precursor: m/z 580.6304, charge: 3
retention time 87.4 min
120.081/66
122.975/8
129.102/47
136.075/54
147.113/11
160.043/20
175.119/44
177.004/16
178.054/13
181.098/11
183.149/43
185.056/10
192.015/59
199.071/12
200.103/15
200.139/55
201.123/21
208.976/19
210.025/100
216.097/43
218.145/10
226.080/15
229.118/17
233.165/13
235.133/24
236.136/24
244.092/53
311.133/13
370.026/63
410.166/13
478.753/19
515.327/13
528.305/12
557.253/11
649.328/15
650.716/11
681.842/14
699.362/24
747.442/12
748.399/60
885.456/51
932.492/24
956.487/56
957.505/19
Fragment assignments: 175.119 [y1] | 216.097 [a2] | 226.080 [b2-H2O] | 244.092 [b2] | 478.753 [y8²⁺] | 649.328 [y5] | 699.362 [y12²⁺] | 748.399 [y6] | 885.456 [y7] | 956.487 [y8]
Call: NEVEQAIAHVETLMR - 0.99
Modified residues: none | Monoisotopic mass: 1738.8672 Da | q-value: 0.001 | Measured neutral mass: 1738.869 Da

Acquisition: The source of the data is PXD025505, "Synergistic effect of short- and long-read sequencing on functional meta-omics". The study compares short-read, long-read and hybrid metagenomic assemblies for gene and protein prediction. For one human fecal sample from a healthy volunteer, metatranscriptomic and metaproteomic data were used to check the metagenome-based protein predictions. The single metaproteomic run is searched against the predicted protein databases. Sample conditions: organism: human gut metagenome; material: feces; clinical group: healthy; extract: protein fraction from sequential DNA/RNA/protein extraction, in-gel tryptic digest. Protein cleavage by trypsin. The instrument in this experiment was Q Exactive HF.